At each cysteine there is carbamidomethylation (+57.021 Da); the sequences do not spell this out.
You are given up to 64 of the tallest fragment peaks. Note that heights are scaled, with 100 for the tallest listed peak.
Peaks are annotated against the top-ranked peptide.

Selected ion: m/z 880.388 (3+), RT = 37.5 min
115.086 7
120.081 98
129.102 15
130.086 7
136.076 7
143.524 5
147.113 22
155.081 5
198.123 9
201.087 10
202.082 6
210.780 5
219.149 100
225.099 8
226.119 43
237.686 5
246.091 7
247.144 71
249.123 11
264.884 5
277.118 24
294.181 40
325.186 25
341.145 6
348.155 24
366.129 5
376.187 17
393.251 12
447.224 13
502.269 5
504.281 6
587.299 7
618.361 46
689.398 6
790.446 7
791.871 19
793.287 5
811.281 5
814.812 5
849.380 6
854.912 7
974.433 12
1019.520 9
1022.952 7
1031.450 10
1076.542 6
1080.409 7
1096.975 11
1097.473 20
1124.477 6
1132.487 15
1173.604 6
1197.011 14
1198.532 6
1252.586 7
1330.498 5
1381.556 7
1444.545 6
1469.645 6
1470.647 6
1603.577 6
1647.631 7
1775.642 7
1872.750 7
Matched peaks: -
Candidate: no reliable match

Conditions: enzyme=trypsin. MS/MS acquired on Q Exactive.